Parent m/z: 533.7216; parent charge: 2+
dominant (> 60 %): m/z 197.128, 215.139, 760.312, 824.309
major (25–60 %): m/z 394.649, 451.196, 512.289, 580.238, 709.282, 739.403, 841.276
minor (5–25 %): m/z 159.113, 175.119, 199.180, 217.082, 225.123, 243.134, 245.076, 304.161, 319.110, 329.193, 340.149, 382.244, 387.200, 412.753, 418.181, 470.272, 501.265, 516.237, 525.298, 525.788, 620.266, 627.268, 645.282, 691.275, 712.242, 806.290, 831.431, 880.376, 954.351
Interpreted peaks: 175.119 y1, 304.161 y2, 451.196 y3, 580.238 y4, 709.282 y5, 824.309 y6, 243.134 b2, 387.200 y3-CH4SO, 645.282 y5-CH4SO, 691.275 y5-H2O, 760.312 y6-CH4SO, 225.123 b2-H2O, 340.149 b3-H2O, 215.139 a2, 217.082 int. DE-CO, 245.076 int. DE
Candidates:
#1 ELDEEM(+15.99)ER, confident
Modified residues: oxidation on M6
Chemical formula: C41H67N11O20S
Theoretical neutral mass: 1065.4285 Da
Explained intensity: 55%
Bonds covered: 6 of 7
Neutral mass: 1065.429 Da

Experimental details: Sample species: Arabidopsis thaliana. The sample: material: cell suspension culture; extract: GSrhino affinity purification, on-bead digest. The digest was prepared with trypsin. The instrument used was Q Exactive.